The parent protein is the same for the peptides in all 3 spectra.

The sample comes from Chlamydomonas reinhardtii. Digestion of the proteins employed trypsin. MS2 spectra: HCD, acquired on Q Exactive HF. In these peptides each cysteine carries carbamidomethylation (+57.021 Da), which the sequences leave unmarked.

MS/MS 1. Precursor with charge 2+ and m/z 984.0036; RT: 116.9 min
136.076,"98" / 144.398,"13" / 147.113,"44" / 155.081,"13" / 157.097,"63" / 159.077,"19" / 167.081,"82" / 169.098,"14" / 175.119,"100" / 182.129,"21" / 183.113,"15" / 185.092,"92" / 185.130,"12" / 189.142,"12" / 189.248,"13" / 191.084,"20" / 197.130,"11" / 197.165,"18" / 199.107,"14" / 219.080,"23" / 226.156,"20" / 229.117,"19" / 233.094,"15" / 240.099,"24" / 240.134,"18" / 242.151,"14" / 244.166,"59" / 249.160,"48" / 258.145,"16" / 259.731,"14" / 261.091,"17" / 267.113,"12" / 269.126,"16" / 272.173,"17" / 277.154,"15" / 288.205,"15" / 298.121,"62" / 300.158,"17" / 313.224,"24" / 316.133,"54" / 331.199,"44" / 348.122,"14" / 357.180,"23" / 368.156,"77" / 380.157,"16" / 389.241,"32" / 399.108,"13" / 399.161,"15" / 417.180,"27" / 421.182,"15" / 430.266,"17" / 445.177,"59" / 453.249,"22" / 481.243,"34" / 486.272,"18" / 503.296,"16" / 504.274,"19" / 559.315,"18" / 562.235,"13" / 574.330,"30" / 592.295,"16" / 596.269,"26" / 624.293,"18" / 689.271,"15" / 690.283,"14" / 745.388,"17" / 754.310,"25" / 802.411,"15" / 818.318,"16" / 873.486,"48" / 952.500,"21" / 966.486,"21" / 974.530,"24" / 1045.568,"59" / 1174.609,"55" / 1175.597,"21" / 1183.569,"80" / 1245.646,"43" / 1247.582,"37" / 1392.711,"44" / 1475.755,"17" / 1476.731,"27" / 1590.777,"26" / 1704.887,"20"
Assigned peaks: {"y1 +R": 175.119, "y2 +L": 288.205, "y4 +SQ": 503.296, "y5 +A": 574.330, "y8 +GLE": 873.486, "y9 +T": 974.530, "y10 +A": 1045.568, "y11 +E": 1174.609, "y12 +A": 1245.646, "y13 +F": 1392.711, "b3 +KAL": 313.224, "y4-NH3": 486.272, "y14-CH4SO": 1475.755, "y15-CH4SO": 1590.777, "b2-H2O": 182.129, "b2-NH3": 183.113, "int(ALD)": 300.158}
Putative peptide: KALDM(ox)FAEATGLEASQLR
Certainty: very strong
Lower-ranked matches: -

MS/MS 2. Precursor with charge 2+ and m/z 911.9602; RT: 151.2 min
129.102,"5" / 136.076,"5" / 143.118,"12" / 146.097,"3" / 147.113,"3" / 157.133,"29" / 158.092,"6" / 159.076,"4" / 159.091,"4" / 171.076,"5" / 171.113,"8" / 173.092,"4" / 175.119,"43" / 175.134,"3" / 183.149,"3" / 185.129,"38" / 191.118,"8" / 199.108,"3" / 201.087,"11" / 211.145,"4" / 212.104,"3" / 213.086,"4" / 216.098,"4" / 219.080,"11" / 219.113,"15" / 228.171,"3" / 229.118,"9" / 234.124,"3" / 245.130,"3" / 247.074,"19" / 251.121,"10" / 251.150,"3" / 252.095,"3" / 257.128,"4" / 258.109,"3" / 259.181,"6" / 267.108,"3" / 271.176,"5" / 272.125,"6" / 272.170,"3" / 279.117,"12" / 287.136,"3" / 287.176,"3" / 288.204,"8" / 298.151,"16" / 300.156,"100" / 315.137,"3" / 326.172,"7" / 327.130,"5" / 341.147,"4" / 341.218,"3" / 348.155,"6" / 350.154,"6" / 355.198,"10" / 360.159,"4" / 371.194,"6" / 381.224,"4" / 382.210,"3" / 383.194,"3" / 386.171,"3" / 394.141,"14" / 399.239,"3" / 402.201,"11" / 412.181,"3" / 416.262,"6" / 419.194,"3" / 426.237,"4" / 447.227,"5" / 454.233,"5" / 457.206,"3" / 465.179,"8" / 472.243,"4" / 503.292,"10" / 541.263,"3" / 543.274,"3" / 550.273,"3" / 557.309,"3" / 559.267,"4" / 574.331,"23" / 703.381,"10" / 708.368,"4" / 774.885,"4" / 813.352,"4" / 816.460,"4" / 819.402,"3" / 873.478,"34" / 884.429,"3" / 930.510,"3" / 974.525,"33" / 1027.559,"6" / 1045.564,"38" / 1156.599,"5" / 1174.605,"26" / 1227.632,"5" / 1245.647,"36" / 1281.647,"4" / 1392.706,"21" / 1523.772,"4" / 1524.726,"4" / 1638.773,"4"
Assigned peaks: {"y1 +R": 175.119, "y2 +L": 288.204, "y3 +Q": 416.262, "y4 +S": 503.292, "y5 +A": 574.331, "y6 +E": 703.381, "y7 +L": 816.460, "y8 +G": 873.478, "y9 +T": 974.525, "y10 +A": 1045.564, "y11 +E": 1174.605, "y12 +A": 1245.647, "y13 +F": 1392.706, "y15 +DM": 1638.773, "b2 +AL": 185.129, "b3 +D": 300.156, "y1-NH3": 158.092, "y2-NH3": 271.176, "y3-NH3": 399.239, "y5-NH3": 557.309, "y10-H2O": 1027.559, "y11-H2O": 1156.599, "y12-H2O": 1227.632, "a2": 157.133, "int(GL-CO)": 143.118, "int(TG)": 159.076, "int(GL)": 171.113, "int(AT)": 173.092, "int(FA-CO)": 191.118, "int(AE)": 201.087, "int(SQ)": 216.098, "int(DM-CO)": 219.080, "int(FA)": 219.113, "int(LD)": 229.118, "int(DM)": 247.074, "int(MF-CO)": 251.121, "int(AEA)": 272.125, "int(MF)": 279.117, "int(ASQ)": 287.136, "int(FAE)": 348.155, "int(MFA)": 350.154, "int(LDM)": 360.159, "int(GLEA)": 371.194, "int(DMF)": 394.141, "int(FAEA)": 419.194, "int(DMFA)": 465.179}
Putative peptide: ALDMFAEATGLEASQLR
Certainty: very strong
Lower-ranked matches: -

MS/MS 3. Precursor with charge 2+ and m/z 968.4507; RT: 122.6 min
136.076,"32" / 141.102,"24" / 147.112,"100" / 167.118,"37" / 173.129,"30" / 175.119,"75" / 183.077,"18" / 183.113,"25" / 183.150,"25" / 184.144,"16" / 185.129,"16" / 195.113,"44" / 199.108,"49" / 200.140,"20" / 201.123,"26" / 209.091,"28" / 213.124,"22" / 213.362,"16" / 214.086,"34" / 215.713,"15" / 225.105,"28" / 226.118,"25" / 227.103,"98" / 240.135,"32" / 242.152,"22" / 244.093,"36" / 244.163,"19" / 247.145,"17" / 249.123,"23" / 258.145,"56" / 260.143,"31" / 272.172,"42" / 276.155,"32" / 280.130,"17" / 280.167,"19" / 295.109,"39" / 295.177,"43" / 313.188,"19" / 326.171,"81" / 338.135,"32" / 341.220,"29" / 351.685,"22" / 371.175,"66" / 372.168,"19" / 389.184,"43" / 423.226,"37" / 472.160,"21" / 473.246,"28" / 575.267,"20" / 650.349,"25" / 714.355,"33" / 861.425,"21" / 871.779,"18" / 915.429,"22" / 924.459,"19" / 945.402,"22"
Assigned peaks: {"y1 +K": 147.112, "y2 +E": 276.155, "y3 +F": 423.226, "y5 +QV": 650.349, "b2 +KM": 260.143, "b3 +E": 389.184, "b6 +PEV": 714.355, "b7 +F": 861.425, "y2-H2O": 258.145, "b3-H2O": 371.175, "int(PEV)": 326.171, "immonium Y": 136.076}
Putative peptide: KMEPEVFM(ox)YDQVFEK
Certainty: very strong
Lower-ranked matches: -

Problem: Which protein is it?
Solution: Uncharacterized protein (CHLRE_10g424250v5, A8ICC1).

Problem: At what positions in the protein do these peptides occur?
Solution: KALDMFAEATGLEASQLR (130-147), ALDMFAEATGLEASQLR (131-147), KMEPEVFMYDQVFEK (151-165).

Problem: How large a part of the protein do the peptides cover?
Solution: The peptides cover 33 of the 242 residues, i.e. 14%.